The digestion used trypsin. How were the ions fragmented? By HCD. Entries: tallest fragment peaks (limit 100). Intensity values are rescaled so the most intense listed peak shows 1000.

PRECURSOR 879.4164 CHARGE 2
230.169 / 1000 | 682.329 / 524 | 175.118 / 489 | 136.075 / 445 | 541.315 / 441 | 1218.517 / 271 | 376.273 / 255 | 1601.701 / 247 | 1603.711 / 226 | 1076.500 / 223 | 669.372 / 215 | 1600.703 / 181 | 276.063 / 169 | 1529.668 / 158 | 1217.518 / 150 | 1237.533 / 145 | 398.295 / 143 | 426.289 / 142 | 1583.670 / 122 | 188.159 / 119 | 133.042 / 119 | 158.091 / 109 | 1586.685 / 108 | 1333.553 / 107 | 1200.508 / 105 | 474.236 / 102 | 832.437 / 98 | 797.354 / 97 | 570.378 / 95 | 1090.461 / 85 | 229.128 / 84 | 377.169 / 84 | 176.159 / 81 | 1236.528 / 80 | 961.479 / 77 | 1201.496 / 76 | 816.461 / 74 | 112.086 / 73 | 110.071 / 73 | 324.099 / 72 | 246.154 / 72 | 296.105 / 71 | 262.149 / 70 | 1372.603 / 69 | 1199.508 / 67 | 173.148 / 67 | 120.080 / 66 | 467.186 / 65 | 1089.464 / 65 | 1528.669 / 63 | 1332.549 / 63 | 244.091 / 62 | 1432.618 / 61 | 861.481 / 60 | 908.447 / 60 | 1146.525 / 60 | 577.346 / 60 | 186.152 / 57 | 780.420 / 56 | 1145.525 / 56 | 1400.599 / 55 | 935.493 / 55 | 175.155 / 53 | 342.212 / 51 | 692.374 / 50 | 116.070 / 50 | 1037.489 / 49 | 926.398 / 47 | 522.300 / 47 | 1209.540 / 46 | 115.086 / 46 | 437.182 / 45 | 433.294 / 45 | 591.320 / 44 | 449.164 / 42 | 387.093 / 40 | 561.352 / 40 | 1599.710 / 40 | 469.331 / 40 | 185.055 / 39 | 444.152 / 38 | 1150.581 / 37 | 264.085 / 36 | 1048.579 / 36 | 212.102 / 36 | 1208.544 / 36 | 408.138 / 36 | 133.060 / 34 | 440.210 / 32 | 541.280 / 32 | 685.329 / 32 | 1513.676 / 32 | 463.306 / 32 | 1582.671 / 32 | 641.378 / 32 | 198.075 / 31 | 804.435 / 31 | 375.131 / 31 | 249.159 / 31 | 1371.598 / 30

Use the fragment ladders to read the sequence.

Converting the precursor at m/z 879.4164 (2+) to neutral mass gives 1756.818 Da.

We read the y series from the C-terminus, starting from water plus a proton (19.018):
y1 175.118: +156.100 = R
y2 246.154: +71.036 = A
y4 522.300: +276.146 = a mass that would fit L/I + Y
y5 682.329: +160.029 = C(+57.02)
y6 797.354: +115.025 = D
y7 926.398: +129.044 = E
y8 1089.464: +163.066 = Y
y9 1217.518: +128.054 = Q
y10 1332.549: +115.031 = D
From the last y ion to the whole peptide (MH+): 425.28 = a mass that would fit P + V, after taking off the terminal +229.16

b ladder, read from the N-terminal end, beginning with a proton (1.007):
b2 426.289: +425.282 = a mass that would fit P + V, after taking off the terminal +229.16
b3 541.315: +115.026 = D
b4 669.372: +128.057 = Q
b5 832.437: +163.065 = Y
b6 961.479: +129.042 = E
b7 1076.500: +115.021 = D
b8 1236.528: +160.028 = C(+57.02)

Partial sequence: {425.282}DQYEDC[Carbamidomethyl]{276.146}AR.

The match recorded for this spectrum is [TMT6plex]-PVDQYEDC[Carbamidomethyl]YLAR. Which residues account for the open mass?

425.282: [TMT6plex]-PV, 425.284 by calculation
276.146: YL, 276.147 by calculation
The whole peptide comes to 1756.829 Da, against 1756.818 measured.

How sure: 99%
Fragment annotation: 112.086 -> imm. R-17 | 133.042 -> imm. C(cam) | 136.075 -> imm. Y | 158.091 -> y1-17 | 175.118 -> y1 | 229.128 -> y2-17 | 230.169 -> cleaved tag | 246.154 -> y2 | 342.212 -> y3-17 | 398.295 -> a2 | 408.138 -> internal YED | 426.289 -> b2 | 437.182 -> internal C[Carbamidomethyl]YL | 522.300 -> y4 | 541.315 -> b3 | 641.378 -> a4 | 669.372 -> b4 | 682.329 -> y5 | 797.354 -> y6 | 804.435 -> a5 | 832.437 -> b5 | 926.398 -> y7 | 961.479 -> b6 | 1076.500 -> b7 | 1089.464 -> y8 | 1090.461 -> y8 13C | 1199.508 -> y9-18 | 1208.544 -> a8 | 1209.540 -> a8 13C | 1217.518 -> y9 | 1218.517 -> b8-18 | 1236.528 -> b8 | 1332.549 -> y10